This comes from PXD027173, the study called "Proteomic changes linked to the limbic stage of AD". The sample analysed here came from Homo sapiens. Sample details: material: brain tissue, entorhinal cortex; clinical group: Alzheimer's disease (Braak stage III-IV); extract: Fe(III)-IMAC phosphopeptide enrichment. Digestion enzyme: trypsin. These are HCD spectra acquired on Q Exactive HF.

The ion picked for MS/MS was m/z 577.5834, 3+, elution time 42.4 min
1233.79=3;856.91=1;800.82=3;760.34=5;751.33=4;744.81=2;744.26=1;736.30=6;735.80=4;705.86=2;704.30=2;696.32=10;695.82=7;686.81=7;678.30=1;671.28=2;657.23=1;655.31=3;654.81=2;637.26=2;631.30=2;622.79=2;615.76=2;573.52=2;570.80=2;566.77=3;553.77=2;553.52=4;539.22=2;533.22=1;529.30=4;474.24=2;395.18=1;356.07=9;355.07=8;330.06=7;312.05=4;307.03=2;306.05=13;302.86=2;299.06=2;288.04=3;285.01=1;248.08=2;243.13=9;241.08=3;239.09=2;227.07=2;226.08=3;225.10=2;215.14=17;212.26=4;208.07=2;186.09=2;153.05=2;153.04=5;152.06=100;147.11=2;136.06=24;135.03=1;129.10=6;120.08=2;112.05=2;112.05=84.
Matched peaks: 215.14: a2 | 243.13: b2 | 474.24: y8-H3PO4^2 | 539.22: b9-NH3^2 | 566.77: y10-H3PO4^2 | 615.76: y10^2 | 631.30: y11-H3PO4^2 | 637.26: y5 | 671.28: y11-H2O^2 | 695.82: y12-H3PO4^2 | 696.32: y12-H3PO4^2+i | 735.80: y12-H2O^2 | 736.30: y12-NH3^2 | 744.81: y12^2 | 760.34: y13-H3PO4^2 | 800.82: y13-NH3^2
Putative peptide: LEEEGQS[Phospho]LKDEM[Oxidation]AR
ID confidence: 0.90
Elemental formula: C66H112N19O31PS | Mass error: +3.1 ppm | Backbone bonds with an ion: 3 of 13 | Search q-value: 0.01 | Protein match: Glial fibrillary acidic protein (GFAP, P14136)